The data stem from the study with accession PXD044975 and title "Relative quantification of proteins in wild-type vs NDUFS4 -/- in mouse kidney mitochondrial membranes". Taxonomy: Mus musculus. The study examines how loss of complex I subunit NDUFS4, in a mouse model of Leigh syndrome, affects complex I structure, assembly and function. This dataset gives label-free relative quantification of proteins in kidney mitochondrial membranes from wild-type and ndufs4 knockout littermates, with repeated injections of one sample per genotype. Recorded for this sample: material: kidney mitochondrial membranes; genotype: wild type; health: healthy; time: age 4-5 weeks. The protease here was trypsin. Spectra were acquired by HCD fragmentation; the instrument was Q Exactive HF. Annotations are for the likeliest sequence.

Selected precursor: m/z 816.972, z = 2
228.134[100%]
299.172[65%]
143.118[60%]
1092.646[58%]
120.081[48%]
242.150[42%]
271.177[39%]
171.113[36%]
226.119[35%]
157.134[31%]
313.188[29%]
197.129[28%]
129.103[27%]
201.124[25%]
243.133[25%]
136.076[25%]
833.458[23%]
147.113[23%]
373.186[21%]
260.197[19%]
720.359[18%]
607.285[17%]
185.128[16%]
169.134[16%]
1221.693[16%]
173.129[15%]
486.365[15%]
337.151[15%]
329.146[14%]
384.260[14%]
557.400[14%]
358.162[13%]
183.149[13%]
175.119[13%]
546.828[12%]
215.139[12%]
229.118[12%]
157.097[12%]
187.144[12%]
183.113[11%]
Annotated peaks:
| m/z | ion |
|---|---|
| 147.11 | y1+ |
| 260.20 | y2+ |
| 486.37 | y4+ |
| 557.40 | y5+ |
| 1092.65 | y9+ |
| 546.83 | y9++ |
| 1221.69 | y10+ |
| 171.11 | b2+ |
| 228.13 | b3+ |
| 299.17 | b4+ |
| 129.10 | y1-H2O+ |
| 143.12 | a2+ |
| 271.18 | a4+ |
| 157.10 | VG internal |
| 157.13 | AI-CO internal |
| 185.13 | AI internal |
| 215.14 | IE-CO internal |
| 226.12 | PQ internal |
| 242.15 | GAI internal |
| 243.13 | IE internal |
| 373.19 | PQF internal |
| 607.29 | PQFYA internal |
| 120.08 | imm. F |
| 136.08 | imm. Y |
Putative peptide: AVGAIEPQFYALLLK
Chance of being right: 99%
Bond coverage: 9 of 14 | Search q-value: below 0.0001 | Protein: Alpha-methylacyl-CoA racemase (Amacr, O09174) | Residues: 231-245 | Precursor neutral mass: 1631.929 Da | Peptide ends: one end was not made by the enzyme | Residues whose order the peaks leave open: A1-V2, P7-Y10